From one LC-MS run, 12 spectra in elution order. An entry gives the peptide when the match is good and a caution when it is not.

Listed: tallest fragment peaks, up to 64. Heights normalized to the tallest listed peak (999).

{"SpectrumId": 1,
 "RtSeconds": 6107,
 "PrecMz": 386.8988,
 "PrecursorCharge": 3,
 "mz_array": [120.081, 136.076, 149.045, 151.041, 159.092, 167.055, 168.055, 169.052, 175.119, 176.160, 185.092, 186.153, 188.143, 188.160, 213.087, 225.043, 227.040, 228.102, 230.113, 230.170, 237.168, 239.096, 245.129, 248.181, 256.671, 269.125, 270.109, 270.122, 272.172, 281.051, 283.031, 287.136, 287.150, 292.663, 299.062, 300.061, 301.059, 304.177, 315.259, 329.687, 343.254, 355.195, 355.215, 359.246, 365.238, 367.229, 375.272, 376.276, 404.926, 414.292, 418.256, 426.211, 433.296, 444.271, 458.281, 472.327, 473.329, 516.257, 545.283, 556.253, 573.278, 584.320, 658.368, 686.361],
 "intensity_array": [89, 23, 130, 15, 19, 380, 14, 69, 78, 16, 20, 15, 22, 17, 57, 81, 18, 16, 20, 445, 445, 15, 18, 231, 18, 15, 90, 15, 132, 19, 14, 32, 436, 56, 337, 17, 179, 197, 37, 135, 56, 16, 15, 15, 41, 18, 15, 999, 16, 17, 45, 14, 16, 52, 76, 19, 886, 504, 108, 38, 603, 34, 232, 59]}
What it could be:
1. FRPDGLPK[+229.1629] - 98%
Mods: a TMT 6/10/11-plex tag on K8
Calculated mass: 1157.6760 Da
Matched intensity: 66%
Peak assignments: 120.081 -> Imm-F, 185.092 -> int(PD-CO), 213.087 -> int(PD), 230.170 -> whole tag, 237.168 -> y2++, 270.109 -> int(PDG), 287.150 -> b2-NH3+, 304.177 -> b2+, 359.246 -> y1-NH3+, 376.276 -> y1+, 426.211 -> int(RPDG), 473.329 -> y2+, 516.257 -> b4+, 545.283 -> a5+, 556.253 -> b5-NH3+, 573.278 -> b5+, 658.368 -> a6+, 686.361 -> b6+

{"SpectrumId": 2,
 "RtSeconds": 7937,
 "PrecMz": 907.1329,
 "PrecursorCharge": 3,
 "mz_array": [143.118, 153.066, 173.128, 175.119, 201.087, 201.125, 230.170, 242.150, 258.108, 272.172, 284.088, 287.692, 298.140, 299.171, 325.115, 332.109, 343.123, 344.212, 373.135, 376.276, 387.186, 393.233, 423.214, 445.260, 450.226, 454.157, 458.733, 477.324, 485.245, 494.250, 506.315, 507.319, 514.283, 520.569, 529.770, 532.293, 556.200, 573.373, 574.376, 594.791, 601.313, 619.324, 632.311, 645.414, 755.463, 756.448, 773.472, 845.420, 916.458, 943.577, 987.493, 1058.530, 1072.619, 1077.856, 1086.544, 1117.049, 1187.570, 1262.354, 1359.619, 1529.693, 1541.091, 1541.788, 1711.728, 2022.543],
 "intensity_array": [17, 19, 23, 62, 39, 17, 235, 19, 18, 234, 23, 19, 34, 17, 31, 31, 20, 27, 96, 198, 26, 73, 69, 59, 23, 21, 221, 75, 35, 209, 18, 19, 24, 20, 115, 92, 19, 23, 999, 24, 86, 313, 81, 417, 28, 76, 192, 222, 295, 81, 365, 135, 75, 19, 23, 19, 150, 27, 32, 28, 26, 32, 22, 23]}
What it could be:
1. [+229.1629]-NTSSPEAAAEGDSTVEGLQAPTK[+229.1629] picked at isotope +1 - 99%
Mods: a TMT 6/10/11-plex tag on the N-terminus and a TMT 6/10/11-plex tag on K23
Calculated mass: 2717.3761 Da
Matched intensity: 74%
Peak assignments: 173.128 -> int(TV-CO), 201.087 -> int(EA), 201.125 -> int(TV), 230.170 -> whole tag, 242.150 -> int(LQ), 258.108 -> int(AEG), 287.692 -> y3++, 298.140 -> int(PEA), 299.171 -> int(GLQ), 344.212 -> b1+, 373.135 -> int(AEGD), 376.276 -> y1+, 387.186 -> int(TVEG), 445.260 -> b2+, 477.324 -> y2+, 514.283 -> b3-H2O+, 532.293 -> b3+, 574.376 -> y3+, 601.313 -> b4-H2O+, 619.324 -> b4+, 645.414 -> y4+, 755.463 -> y5-H2O+, 756.448 -> y5-NH3+, 773.472 -> y5+, 845.420 -> b6+, 916.458 -> b7+, 943.577 -> y7+, 987.493 -> b8+, 1058.530 -> b9+, 1072.619 -> y8+, 1187.570 -> b10+, 1359.619 -> b12+, 1529.693 -> b14-H2O+

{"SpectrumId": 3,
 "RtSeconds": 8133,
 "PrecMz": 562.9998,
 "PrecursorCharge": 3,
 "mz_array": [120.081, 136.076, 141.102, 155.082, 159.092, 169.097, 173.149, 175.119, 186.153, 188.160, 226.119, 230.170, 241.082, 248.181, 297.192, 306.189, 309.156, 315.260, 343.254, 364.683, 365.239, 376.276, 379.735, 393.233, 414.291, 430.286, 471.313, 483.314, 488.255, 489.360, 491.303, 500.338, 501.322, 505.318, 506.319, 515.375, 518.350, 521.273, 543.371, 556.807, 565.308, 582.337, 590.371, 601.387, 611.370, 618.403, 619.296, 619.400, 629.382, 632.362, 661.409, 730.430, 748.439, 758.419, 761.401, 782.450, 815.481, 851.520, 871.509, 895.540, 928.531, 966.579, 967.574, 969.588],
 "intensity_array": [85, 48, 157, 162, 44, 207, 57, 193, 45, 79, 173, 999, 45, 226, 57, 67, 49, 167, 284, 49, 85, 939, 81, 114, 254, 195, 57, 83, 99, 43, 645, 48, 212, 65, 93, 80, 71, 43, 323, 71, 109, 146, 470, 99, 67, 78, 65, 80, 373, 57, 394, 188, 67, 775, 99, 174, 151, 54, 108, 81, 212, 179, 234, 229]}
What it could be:
1. [+229.1629]-IASQELGPAVDK[+229.1629] picked at isotope +1 - 99%
Mods: a TMT 6/10/11-plex tag on the N-terminus and a TMT 6/10/11-plex tag on K12
Calculated mass: 1684.9765 Da
Matched intensity: 64%
Peak assignments: 141.102 -> int(PA-CO), 155.082 -> int(GP), 169.097 -> int(PA), 226.119 -> int(GPA), 230.170 -> whole tag, 315.260 -> a1+, 343.254 -> b1+, 376.276 -> y1+, 379.735 -> y5++, 414.291 -> b2+, 483.314 -> b3-H2O+, 491.303 -> y2+, 501.322 -> b3+, 590.371 -> y3+, 601.387 -> a4+, 611.370 -> b4-H2O+, 629.382 -> b4+, 661.409 -> y4+, 730.430 -> a5+, 758.419 -> b5+, 815.481 -> y6+, 871.509 -> b6+, 928.531 -> b7+

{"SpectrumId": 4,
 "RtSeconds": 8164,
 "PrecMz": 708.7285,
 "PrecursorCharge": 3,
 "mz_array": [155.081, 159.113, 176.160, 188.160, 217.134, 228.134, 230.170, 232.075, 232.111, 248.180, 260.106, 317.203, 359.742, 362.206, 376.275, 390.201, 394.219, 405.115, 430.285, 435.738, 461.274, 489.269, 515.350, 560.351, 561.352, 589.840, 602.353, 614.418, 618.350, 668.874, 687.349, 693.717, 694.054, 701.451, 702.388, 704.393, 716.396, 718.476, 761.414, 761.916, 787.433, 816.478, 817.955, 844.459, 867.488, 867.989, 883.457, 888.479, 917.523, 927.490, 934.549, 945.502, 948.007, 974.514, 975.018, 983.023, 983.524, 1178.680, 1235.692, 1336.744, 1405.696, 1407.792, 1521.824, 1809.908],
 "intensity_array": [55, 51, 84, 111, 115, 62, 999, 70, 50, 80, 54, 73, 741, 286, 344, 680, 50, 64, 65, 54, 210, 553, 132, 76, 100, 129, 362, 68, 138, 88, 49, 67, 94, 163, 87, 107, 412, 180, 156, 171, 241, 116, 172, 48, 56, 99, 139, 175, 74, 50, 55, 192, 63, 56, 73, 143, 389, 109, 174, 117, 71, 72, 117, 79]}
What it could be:
1. [+229.1629]-C[+57.0215]VINATGPFTDSVRK[+229.1629] picked at isotope +1 - 99%
Mods: a TMT 6/10/11-plex tag on the N-terminus, carbamidomethylation on C1 and a TMT 6/10/11-plex tag on K15
Calculated mass: 2122.1611 Da
Matched intensity: 77%
Peak assignments: 155.081 -> int(GP), 228.134 -> int(IN), 230.170 -> whole tag, 359.742 -> y4++, 362.206 -> a1+, 376.275 -> y1+, 390.201 -> b1+, 461.274 -> a2+, 489.269 -> b2+, 515.350 -> y2-NH3+, 589.840 -> y8++, 602.353 -> b3+, 614.418 -> y3-NH3+, 618.350 -> y9++, 668.874 -> y10++, 701.451 -> y4-NH3+, 702.388 -> p-H2O+++, 704.393 -> y11++, 716.396 -> b4+, 718.476 -> y4+, 761.414 -> y12++, 761.916 -> y12++ M+1, 787.433 -> b5+, 816.478 -> y5-NH3+, 817.955 -> y13++, 867.488 -> y14++, 867.989 -> y14++ M+1, 888.479 -> b6+, 917.523 -> y6-NH3+, 927.490 -> b7-H2O+, 934.549 -> y6+, 945.502 -> b7+, 1178.680 -> y8+, 1235.692 -> y9+, 1336.744 -> y10+, 1405.696 -> b11+, 1521.824 -> y12+

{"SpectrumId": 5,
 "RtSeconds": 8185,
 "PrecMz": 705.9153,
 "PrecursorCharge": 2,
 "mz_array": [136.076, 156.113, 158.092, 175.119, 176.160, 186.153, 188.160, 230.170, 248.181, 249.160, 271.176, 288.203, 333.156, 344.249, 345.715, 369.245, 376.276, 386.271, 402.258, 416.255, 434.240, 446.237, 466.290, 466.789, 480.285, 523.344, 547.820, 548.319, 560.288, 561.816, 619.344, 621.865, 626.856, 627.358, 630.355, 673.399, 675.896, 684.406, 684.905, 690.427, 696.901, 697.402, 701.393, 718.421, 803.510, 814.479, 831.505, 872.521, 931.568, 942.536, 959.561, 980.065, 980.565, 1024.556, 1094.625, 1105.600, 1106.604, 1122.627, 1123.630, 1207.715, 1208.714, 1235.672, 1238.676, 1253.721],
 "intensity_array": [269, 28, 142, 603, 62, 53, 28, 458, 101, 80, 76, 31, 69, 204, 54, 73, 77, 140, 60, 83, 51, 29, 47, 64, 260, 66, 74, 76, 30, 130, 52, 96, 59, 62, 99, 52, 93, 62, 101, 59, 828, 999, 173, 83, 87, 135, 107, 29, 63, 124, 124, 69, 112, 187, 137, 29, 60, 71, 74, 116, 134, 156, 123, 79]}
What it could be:
1. [+229.1629]-RFNALQYLR picked at isotope +1 - 99%
Mods: a TMT 6/10/11-plex tag on the N-terminus
Calculated mass: 1408.8142 Da
Matched intensity: 69%
Peak assignments: 136.076 -> Imm-Y, 158.092 -> y1-NH3+, 175.119 -> y1+, 230.170 -> whole tag, 271.176 -> y2-NH3+, 288.203 -> y2+, 333.156 -> int(FNA), 386.271 -> b1+, 416.255 -> b5++, 434.240 -> y3-NH3+, 446.237 -> int(FNAL), 480.285 -> b6++, 561.816 -> b7++, 630.355 -> b3-NH3+, 690.427 -> a4+, 696.901 -> p-NH3++, 697.402 -> p-NH3++ M+1, 701.393 -> b4-NH3+, 718.421 -> b4+, 803.510 -> a5+, 814.479 -> b5-NH3+, 831.505 -> b5+, 931.568 -> a6+, 942.536 -> b6-NH3+, 959.561 -> b6+, 1024.556 -> y8+, 1094.625 -> a7+, 1105.600 -> b7-NH3+, 1106.604 -> b7-NH3+ M+1, 1122.627 -> b7+, 1123.630 -> b7+ M+1

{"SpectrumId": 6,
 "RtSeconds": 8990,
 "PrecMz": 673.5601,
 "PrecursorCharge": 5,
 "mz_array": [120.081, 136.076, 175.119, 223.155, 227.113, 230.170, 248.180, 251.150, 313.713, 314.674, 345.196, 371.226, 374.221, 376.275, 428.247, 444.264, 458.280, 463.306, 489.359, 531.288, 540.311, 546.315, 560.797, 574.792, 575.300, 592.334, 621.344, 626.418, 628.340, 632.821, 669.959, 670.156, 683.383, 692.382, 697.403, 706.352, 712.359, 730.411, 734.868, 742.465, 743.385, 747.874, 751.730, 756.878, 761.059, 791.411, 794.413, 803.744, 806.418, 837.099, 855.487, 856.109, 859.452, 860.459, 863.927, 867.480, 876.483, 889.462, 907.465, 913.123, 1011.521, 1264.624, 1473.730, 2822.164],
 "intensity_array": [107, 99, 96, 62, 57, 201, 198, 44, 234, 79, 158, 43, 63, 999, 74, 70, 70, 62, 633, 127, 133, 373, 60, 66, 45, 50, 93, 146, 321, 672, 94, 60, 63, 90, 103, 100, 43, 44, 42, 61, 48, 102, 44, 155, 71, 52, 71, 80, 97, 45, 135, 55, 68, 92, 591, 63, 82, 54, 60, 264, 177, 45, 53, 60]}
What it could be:
1. [+229.1629]-DVFREATTDFTVDSRPLTQVGGDHIK[+229.1629] picked at isotope +1 - 99%
Mods: a TMT 6/10/11-plex tag on the N-terminus and a TMT 6/10/11-plex tag on K26
Calculated mass: 3361.7672 Da
Matched intensity: 71%
Peak assignments: 120.081 -> Imm-F, 223.155 -> int(HI-CO), 230.170 -> whole tag, 251.150 -> int(HI), 313.713 -> y3++, 345.196 -> b1+, 371.226 -> y4++, 374.221 -> b4++, 376.275 -> y1+, 428.247 -> y6++, 444.264 -> b2+, 489.359 -> y2+, 546.315 -> y13+++, 592.334 -> y9++, 626.418 -> y3+, 632.821 -> b9++, 669.959 -> p-NH3^5, 670.156 -> p-NH3^5 M+1, 697.403 -> y11++, 706.352 -> b10++, 730.411 -> b4-NH3+, 747.874 -> b11-H2O++, 756.878 -> b11++, 761.059 -> b18+++, 803.744 -> b19+++, 806.418 -> b12++, 855.487 -> y6+, 859.452 -> b5-NH3+, 860.459 -> b5-NH3+ M+1, 863.927 -> b13++, 867.480 -> y14-H2O++, 876.483 -> b5+, 913.123 -> b23+++, 1264.624 -> b9+

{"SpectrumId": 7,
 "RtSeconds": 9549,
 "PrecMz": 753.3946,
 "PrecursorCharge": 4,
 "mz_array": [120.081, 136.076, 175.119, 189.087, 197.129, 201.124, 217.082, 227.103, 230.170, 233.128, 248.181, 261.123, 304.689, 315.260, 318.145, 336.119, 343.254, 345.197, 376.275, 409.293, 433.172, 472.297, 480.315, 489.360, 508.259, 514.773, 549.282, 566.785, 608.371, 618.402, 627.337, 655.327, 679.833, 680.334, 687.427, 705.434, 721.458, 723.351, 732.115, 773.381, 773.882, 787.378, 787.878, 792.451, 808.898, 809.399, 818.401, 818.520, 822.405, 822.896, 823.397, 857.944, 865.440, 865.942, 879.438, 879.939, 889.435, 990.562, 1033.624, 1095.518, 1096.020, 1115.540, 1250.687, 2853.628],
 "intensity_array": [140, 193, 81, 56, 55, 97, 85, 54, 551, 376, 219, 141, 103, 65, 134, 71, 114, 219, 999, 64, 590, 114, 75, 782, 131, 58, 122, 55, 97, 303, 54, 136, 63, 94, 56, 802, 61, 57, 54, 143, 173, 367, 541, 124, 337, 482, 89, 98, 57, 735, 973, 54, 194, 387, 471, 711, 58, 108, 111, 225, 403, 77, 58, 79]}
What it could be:
1. [+229.1629]-DYFYASRPESQALPYGDISELK[+229.1629] picked at isotope +3 - 99%
Mods: a TMT 6/10/11-plex tag on the N-terminus and a TMT 6/10/11-plex tag on K22
Calculated mass: 3006.5380 Da
Matched intensity: 76%
Peak assignments: 120.081 -> Imm-F, 136.076 -> Imm-Y, 189.087 -> int(ES-CO), 201.124 -> int(IS), 217.082 -> int(ES), 227.103 -> int(PE), 230.170 -> whole tag, 233.128 -> int(PY-CO), 261.123 -> int(PY), 318.145 -> int(PYG), 336.119 -> int(YGD), 345.197 -> b1+, 376.275 -> y1+, 433.172 -> int(PYGD), 489.360 -> y2+, 508.259 -> b2+, 566.785 -> b7++, 618.402 -> y3+, 627.337 -> a3+, 655.327 -> b3+, 679.833 -> b9++, 680.334 -> b9++ M+1, 687.427 -> y4-H2O+, 705.434 -> y4+, 723.351 -> b10++, 787.378 -> b11++, 787.878 -> b11++ M+1, 818.520 -> y5+, 822.896 -> b12++, 823.397 -> b12++ M+1, 879.438 -> b13++, 879.939 -> b13++ M+1, 889.435 -> b5+, 990.562 -> y7+, 1095.518 -> b17++, 1096.020 -> b17++ M+1, 1115.540 -> b7-NH3+, 1250.687 -> y9+

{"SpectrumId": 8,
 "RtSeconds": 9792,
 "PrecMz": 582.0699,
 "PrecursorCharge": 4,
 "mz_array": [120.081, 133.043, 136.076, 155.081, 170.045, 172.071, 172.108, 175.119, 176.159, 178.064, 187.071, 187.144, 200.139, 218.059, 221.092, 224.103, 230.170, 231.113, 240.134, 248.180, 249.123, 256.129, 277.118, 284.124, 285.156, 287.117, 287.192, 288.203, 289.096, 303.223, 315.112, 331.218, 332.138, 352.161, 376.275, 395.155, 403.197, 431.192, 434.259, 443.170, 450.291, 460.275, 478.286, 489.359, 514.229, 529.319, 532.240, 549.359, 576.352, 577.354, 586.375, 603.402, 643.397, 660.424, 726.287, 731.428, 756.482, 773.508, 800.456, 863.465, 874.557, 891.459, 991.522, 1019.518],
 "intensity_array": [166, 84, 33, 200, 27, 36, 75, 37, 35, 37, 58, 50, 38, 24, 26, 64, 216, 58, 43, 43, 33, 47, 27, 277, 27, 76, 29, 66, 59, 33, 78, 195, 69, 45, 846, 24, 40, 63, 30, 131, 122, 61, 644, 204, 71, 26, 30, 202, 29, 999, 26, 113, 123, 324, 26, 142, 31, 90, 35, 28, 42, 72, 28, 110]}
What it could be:
1. [+229.1629]-TFVPGC[+57.0215]QPGEFTLGNIK[+229.1629] picked at isotope +2 - 99%
Mods: a TMT 6/10/11-plex tag on the N-terminus, carbamidomethylation on C6 and a TMT 6/10/11-plex tag on K17
Calculated mass: 2322.2448 Da
Matched intensity: 84%
Peak assignments: 120.081 -> Imm-F, 133.043 -> Imm-C(cam), 155.081 -> int(PG), 172.071 -> int(GN), 187.071 -> int(GE), 218.059 -> int(GC[+57.0215]), 230.170 -> whole tag, 231.113 -> int(FT-H2O), 249.123 -> int(FT), 277.118 -> int(EF), 284.124 -> int(PGE), 285.156 -> int(LGN), 289.096 -> int(C[+57.0215]Q), 303.223 -> a1+, 315.112 -> int(PGC[+57.0215]), 331.218 -> b1+, 376.275 -> y1+, 431.192 -> int(PGEF), 443.170 -> int(PGC[+57.0215]Q), 450.291 -> a2+, 460.275 -> b2-H2O+, 478.286 -> b2+, 489.359 -> y2+, 532.240 -> int(PGEFT), 549.359 -> a3+, 577.354 -> b3+, 586.375 -> y3-NH3+, 603.402 -> y3+, 643.397 -> y4-NH3+, 660.424 -> y4+, 731.428 -> b5+, 756.482 -> y5-NH3+, 773.508 -> y5+, 863.465 -> a6+, 874.557 -> y6+, 891.459 -> b6+, 991.522 -> a7+, 1019.518 -> b7+

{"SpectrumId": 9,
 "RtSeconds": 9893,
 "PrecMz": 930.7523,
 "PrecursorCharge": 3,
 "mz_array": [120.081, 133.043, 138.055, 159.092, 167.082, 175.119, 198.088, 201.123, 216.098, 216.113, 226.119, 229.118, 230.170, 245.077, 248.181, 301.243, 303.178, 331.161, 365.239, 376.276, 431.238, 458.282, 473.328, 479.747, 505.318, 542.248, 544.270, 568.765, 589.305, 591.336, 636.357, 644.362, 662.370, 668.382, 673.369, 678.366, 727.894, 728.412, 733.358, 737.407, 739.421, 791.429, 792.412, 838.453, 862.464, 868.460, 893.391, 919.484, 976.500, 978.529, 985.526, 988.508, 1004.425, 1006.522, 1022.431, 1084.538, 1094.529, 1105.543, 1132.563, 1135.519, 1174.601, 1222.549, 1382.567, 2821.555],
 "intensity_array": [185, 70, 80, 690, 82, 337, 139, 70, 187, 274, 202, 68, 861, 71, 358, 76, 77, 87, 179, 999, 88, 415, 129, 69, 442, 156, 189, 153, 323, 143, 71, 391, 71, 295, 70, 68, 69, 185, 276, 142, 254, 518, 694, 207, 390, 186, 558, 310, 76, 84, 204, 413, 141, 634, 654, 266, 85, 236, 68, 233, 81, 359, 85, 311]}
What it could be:
1. [+229.1629]-VEWFAGSWSQ[+0.9840]C[+57.0215]SIEC[+57.0215]GSGTQQR - 75%
2. [+229.1629]-VEWFAGSWSQC[+57.0215]SIEC[+57.0215]GSGTQQR picked at isotope +1 - 15%
A deamidated peptide is hard to tell from a heavier isotope of the unmodified one.
Peak assignments under the best match: 120.081 -> Imm-F, 133.043 -> Imm-C(cam), 159.092 -> Imm-W, 175.119 -> y1+, 198.088 -> int(AGS-H2O), 201.123 -> int(SI), 216.098 -> int(AGS), 230.170 -> whole tag, 301.243 -> a1+, 303.178 -> y2+, 431.238 -> y3+, 458.282 -> b2+, 589.305 -> y5+, 644.362 -> b3+, 733.358 -> y7+, 791.429 -> b4+, 862.464 -> b5+, 893.391 -> y8+, 919.484 -> b6+, 978.529 -> a7+, 988.508 -> b7-H2O+, 1004.425 -> y9-H2O+, 1006.522 -> b7+, 1022.431 -> y9+, 1135.519 -> y10+, 1222.549 -> y11+, 1382.567 -> y12+

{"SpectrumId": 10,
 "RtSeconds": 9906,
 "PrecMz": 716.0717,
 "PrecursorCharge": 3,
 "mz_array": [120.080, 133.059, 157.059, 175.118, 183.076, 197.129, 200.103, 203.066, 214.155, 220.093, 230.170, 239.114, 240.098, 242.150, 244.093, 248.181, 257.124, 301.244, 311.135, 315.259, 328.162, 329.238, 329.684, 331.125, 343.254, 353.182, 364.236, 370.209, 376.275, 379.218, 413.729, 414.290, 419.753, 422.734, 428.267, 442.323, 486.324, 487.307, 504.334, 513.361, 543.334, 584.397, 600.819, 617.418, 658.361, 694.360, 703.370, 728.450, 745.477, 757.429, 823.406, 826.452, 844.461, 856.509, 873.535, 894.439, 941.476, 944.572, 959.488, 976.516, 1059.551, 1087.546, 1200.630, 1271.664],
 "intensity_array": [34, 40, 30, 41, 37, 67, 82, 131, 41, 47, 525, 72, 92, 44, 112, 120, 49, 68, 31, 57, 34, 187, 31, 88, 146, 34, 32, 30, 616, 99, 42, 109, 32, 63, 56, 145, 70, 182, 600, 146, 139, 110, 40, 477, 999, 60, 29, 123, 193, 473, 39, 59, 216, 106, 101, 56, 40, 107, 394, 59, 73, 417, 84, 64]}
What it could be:
1. [+229.1629]-LAEDVSDQLAQQLQK[+229.1629] picked at isotope +2 - 99%
Mods: a TMT 6/10/11-plex tag on the N-terminus and a TMT 6/10/11-plex tag on K15
Calculated mass: 2143.1890 Da
Matched intensity: 78%
Peak assignments: 200.103 -> int(AQ), 203.066 -> int(SD), 214.155 -> int(QL-CO), 230.170 -> whole tag, 242.150 -> int(QL), 244.093 -> int(DQ), 257.124 -> int(QQ), 315.259 -> a1+, 328.162 -> int(AQQ), 331.125 -> int(SDQ), 343.254 -> b1+, 370.209 -> int(QQL), 376.275 -> y1+, 414.290 -> b2+, 486.324 -> y2-H2O+, 487.307 -> y2-NH3+, 504.334 -> y2+, 543.334 -> b3+, 617.418 -> y3+, 658.361 -> b4+, 728.450 -> y4-NH3+, 745.477 -> y4+, 757.429 -> b5+, 826.452 -> b6-H2O+, 844.461 -> b6+, 856.509 -> y5-NH3+, 873.535 -> y5+, 941.476 -> b7-H2O+, 944.572 -> y6+, 959.488 -> b7+, 1059.551 -> a8+, 1087.546 -> b8+, 1200.630 -> b9+, 1271.664 -> b10+

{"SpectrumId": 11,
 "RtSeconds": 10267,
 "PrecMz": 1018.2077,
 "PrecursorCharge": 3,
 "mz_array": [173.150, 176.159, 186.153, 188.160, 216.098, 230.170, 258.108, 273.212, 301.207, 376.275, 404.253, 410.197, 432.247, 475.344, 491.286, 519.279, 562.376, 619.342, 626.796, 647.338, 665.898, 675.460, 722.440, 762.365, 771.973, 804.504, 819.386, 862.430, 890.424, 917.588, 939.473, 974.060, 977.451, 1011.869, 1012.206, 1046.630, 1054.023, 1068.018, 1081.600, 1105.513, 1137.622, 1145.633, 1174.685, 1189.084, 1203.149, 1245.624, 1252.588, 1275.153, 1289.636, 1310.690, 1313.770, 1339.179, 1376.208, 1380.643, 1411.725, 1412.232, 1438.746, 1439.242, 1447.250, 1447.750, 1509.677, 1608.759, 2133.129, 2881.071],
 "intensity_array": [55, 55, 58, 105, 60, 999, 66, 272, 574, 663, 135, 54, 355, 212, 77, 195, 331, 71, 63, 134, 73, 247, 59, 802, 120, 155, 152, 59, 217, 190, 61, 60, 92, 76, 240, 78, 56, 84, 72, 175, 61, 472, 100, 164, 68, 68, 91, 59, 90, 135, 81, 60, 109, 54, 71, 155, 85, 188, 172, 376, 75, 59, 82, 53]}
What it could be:
1. [+229.1629]-AMSQDGASQFQEVIRQELELSVK[+229.1629] picked at isotope +1 - 99%
Mods: a TMT 6/10/11-plex tag on the N-terminus and a TMT 6/10/11-plex tag on K23
Calculated mass: 3050.6112 Da
Matched intensity: 82%
Peak assignments: 216.098 -> int(SQ), 230.170 -> whole tag, 258.108 -> int(QE), 273.212 -> a1+, 301.207 -> b1+, 376.275 -> y1+, 404.253 -> a2+, 432.247 -> b2+, 475.344 -> y2+, 491.286 -> a3+, 519.279 -> b3+, 562.376 -> y3+, 619.342 -> a4+, 647.338 -> b4+, 665.898 -> y9++, 675.460 -> y4+, 722.440 -> y10++, 762.365 -> b5+, 771.973 -> y11++, 804.504 -> y5+, 819.386 -> b6+, 862.430 -> a7+, 890.424 -> b7+, 917.588 -> y6+, 939.473 -> b15++, 974.060 -> y14++, 977.451 -> b8+, 1011.869 -> p-H2O+++, 1012.206 -> p-NH3+++, 1046.630 -> y7+, 1068.018 -> b17++, 1081.600 -> y16++, 1105.513 -> b9+, 1145.633 -> y18++, 1174.685 -> y8+, 1189.084 -> b19++, 1203.149 -> y19++, 1245.624 -> b20++, 1252.588 -> b10+, 1310.690 -> y21++, 1313.770 -> y9-NH3+, 1376.208 -> y22++, 1380.643 -> b11+, 1509.677 -> b12+, 1608.759 -> b13+

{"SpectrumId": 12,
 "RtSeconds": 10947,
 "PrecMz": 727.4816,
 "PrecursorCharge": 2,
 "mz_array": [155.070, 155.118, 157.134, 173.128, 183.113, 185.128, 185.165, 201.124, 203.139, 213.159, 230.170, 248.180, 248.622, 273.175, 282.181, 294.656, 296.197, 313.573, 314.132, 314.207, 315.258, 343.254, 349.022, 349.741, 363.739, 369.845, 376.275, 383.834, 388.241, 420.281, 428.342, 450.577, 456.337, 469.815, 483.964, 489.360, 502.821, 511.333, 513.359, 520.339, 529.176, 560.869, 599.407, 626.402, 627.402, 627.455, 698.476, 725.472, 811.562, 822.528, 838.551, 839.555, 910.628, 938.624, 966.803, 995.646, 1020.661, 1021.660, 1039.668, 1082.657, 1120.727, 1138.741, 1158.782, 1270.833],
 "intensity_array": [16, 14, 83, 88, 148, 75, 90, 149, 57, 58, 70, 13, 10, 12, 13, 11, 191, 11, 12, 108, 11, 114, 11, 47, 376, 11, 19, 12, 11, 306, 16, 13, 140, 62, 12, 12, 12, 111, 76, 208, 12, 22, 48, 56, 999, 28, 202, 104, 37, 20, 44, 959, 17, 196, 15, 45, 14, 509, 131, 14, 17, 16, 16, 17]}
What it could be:
1. [+229.1629]-LLGNVLVTVLAI - 99%
Mods: a TMT 6/10/11-plex tag on the N-terminus
Calculated mass: 1452.9482 Da
Matched intensity: 68%
Peak assignments: 173.128 -> int(VT-CO), 183.113 -> int(VT-H2O), 185.128 -> y2-H2O+, 185.165 -> int(VL-CO), 201.124 -> int(VT), 203.139 -> y2+, 213.159 -> int(VL), 230.170 -> whole tag, 296.197 -> int(LVT-H2O), 314.207 -> int(LVT), 315.258 -> a1+, 343.254 -> b1+, 428.342 -> a2+, 456.337 -> b2+, 513.359 -> b3+, 599.407 -> a4+, 627.402 -> b4+, 811.562 -> a6+, 822.528 -> b6-NH3+, 839.555 -> b6+, 910.628 -> a7+, 938.624 -> b7+, 1021.660 -> b8-H2O+, 1039.668 -> b8+, 1120.727 -> b9-H2O+, 1138.741 -> b9+

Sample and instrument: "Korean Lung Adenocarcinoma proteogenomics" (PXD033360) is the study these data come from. The sample was sourced from Homo sapiens. Recorded for this sample: material: lung tissue; clinical group: never-smoker lung adenocarcinoma without EGFR or ALK alteration; extract: tryptic peptides, high-pH reversed-phase fraction, global proteome; fraction: 15. The digesting enzyme was trypsin. The instrument in this experiment was Q Exactive; ions were fragmented by HCD.